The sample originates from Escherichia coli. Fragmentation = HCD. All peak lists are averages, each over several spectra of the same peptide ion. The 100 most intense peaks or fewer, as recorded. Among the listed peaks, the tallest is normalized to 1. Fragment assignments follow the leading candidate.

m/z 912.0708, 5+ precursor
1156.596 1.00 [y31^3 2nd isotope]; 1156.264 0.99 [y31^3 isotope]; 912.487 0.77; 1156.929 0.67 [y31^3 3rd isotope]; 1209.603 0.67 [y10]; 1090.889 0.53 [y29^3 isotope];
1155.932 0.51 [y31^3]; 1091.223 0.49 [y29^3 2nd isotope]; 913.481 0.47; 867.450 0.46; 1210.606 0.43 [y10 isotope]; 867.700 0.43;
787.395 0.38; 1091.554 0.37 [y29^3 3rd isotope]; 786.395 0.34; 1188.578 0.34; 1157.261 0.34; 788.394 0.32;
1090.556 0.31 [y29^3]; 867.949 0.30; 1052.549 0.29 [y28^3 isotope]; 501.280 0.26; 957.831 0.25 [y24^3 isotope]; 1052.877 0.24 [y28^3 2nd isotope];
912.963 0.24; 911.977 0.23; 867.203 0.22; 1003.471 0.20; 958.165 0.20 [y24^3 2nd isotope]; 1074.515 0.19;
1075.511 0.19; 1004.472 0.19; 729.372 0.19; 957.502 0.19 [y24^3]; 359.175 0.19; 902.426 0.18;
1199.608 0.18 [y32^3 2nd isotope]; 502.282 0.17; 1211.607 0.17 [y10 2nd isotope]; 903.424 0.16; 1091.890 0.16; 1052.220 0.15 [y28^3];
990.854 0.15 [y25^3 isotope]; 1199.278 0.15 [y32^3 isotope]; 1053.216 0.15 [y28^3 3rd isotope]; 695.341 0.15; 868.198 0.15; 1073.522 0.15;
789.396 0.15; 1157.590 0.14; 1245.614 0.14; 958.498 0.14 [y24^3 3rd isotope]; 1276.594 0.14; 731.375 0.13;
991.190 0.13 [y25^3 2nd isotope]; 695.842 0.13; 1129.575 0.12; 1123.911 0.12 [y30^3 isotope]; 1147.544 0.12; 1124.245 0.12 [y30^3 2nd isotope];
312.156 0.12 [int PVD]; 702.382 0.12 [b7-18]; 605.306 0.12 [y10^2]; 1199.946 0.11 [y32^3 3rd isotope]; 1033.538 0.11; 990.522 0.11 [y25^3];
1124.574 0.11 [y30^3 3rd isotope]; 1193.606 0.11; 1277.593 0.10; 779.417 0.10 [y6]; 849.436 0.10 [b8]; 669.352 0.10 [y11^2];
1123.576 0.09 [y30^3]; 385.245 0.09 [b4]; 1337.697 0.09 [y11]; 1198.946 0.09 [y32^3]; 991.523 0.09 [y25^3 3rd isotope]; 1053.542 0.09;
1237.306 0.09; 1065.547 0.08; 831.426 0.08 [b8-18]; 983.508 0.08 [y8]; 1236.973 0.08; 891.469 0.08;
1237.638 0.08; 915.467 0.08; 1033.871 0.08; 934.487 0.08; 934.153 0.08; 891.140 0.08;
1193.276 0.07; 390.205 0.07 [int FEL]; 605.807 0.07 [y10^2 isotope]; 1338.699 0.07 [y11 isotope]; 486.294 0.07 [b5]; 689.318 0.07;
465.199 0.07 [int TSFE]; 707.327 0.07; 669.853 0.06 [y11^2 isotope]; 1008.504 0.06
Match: SALITSFELEPVDGGAVAEYRPGQYLGVWLKPEGFPHQEIR (good)
Calculated mass: 4555.3176 Da
Matched intensity: 52%
Source protein: Flavohemoprotein (hmp, P24232)
Position in protein: 164-204
Residues whose order the peaks leave open: S1-I4, S6-E8, G14-A16, A18-L30, P32-E33, G34-F35, P36-R41